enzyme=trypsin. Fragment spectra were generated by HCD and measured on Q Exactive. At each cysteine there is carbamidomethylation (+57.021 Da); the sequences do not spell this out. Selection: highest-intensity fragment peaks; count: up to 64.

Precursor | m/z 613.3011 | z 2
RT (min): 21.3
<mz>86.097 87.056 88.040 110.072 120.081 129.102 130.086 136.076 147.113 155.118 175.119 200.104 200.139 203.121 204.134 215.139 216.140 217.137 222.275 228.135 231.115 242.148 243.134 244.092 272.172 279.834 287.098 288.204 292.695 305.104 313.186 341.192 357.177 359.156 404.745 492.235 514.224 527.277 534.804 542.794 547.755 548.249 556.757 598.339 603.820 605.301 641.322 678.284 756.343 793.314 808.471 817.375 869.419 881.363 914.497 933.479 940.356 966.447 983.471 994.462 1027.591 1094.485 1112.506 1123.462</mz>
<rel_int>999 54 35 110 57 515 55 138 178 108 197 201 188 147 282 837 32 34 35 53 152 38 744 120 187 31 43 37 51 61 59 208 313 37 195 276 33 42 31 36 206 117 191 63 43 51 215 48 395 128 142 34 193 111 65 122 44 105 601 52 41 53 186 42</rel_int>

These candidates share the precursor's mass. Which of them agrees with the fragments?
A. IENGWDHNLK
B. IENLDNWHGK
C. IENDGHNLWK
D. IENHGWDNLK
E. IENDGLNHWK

B

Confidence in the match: 99%
Labelled peaks:
L/I immonium 86.10
N immonium 87.06
D immonium 88.04
H immonium 110.07
y1-H2O 129.10
y1-NH3 130.09
y1 147.11
int. NL-CO 200.14
y2 204.13
a2 215.14
int. NL 228.14
b2 243.13
int. EN 244.09
y3 341.19
b3 357.18
y8^2+ 492.24
y4 527.28
y9-H2O^2+ 547.76
y9-NH3^2+ 548.25
y9^2+ 556.76
y5 641.32
y6 756.34
y7 869.42
y8-NH3 966.45
y8 983.47
y9-H2O 1094.49
y9 1112.51